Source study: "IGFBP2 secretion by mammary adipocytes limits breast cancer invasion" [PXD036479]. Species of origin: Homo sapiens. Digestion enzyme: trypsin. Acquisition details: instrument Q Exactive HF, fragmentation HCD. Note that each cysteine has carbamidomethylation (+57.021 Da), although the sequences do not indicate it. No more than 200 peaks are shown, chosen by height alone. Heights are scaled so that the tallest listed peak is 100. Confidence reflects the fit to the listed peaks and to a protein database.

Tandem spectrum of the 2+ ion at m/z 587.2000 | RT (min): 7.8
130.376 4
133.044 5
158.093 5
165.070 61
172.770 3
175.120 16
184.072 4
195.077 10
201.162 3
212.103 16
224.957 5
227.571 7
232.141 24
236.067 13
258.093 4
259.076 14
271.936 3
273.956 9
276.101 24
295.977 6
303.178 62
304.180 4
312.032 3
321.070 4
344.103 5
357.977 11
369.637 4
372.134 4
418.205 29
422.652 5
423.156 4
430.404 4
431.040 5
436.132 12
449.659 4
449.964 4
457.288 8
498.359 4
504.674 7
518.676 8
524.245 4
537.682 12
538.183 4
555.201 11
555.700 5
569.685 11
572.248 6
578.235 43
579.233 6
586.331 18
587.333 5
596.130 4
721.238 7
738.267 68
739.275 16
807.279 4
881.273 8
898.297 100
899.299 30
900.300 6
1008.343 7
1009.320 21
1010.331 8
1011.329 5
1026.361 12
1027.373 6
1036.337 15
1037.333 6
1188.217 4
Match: M[+15.9949]QCCCDAGR
Confidence: 99%
PTMs: oxidation on M1 | Elemental formula: C40H68N16O17S4 | Calculated mass: 1172.3831 Da | Intensity explained: 64% | Backbone bonds with an ion: 8 of 8 | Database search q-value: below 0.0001 | Protein match: Fibrillin-1 (FBN1, P35555) | Species: Homo sapiens | Observed mass: 1172.385 Da | Stretches of unproven order: none
Fragment matches: {"175.12": "y1 +R", "232.14": "y2 +G", "303.18": "y3 +A", "418.21": "y4 +D", "578.24": "y5 +C", "738.27": "y6 +C", "369.64": "y6^2+", "898.30": "y7 +C", "1026.36": "y8 +Q", "276.10": "b2 +M[+15.9949]Q", "436.13": "b3 +C", "158.09": "y1-17", "721.24": "y6-17", "881.27": "y7-17", "1008.34": "y8-18", "504.67": "y8-18^2+", "212.10": "b2-64", "258.09": "b2-18", "259.08": "b2-17", "372.13": "b3-64", "555.20": "prec-64^2+", "321.07": "internal-CC", "596.13": "internal-CCCD", "133.04": "imm. C(cam)", "304.18": "y3 isotope", "555.70": "prec-64^2+ isotope", "579.23": "y5 isotope", "739.28": "y6 isotope", "899.30": "y7 isotope", "900.30": "y7 2nd isotope", "1027.37": "y8 isotope"}